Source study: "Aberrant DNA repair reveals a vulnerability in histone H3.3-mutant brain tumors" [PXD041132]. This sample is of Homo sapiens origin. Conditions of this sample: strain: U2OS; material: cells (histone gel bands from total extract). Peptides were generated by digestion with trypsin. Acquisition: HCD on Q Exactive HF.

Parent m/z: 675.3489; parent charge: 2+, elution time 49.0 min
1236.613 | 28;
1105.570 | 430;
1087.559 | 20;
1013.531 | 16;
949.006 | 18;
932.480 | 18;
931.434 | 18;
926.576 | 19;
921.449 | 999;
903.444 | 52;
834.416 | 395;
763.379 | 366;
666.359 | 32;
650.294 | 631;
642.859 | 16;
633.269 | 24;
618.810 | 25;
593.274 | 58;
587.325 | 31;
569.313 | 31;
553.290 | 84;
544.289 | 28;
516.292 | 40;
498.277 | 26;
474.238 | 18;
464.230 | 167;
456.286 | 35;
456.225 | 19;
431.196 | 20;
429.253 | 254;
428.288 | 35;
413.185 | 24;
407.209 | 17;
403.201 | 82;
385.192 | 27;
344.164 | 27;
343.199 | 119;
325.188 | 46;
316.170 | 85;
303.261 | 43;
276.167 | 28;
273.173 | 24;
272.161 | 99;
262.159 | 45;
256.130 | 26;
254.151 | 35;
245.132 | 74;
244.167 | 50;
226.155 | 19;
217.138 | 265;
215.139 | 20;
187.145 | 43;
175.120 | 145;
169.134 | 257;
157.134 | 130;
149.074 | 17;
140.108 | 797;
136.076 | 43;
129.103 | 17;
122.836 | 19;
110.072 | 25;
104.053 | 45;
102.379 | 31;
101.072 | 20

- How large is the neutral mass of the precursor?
  With 1.00728 as the proton mass, (m/z − 1.00728) × 2 = 1348.683 Da.

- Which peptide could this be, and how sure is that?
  {"LMK[+56.0262]SAIGEGMTR": "fairly high"}

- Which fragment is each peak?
  104.053	imm. M
175.120	y1
217.138	a2
244.167	int K[+56.0262]S-CO
245.132	b2
254.151	int K[+56.0262]S-H2O
272.161	int K[+56.0262]S
276.167	y2
316.170	int MK[+56.0262]
325.188	int K[+56.0262]SA-H2O
343.199	int K[+56.0262]SA
385.192	int MK[+56.0262]S-H2O
403.201	int MK[+56.0262]S
407.209	y3
429.253	b3
456.286	int K[+56.0262]SAI
464.230	y4
474.238	int MK[+56.0262]SA
498.277	b4-H2O
516.292	b4
544.289	y10-H2O^2+
553.290	y10^2+
569.313	b5-H2O
587.325	b5
593.274	y5
618.810	y11^2+
633.269	y6-NH3
650.294	y6
763.379	y7
834.416	y8
903.444	y9-H2O
921.449	y9
1087.559	y10-H2O
1105.570	y10
1236.613	y11

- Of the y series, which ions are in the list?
  y1, y2, y3, y4, y5, y6, y7, y8, y9, y10 and y11.

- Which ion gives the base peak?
  mz=921.449; ion=y9; description=the last 9 residues (SAIGEGMTR), charge 1+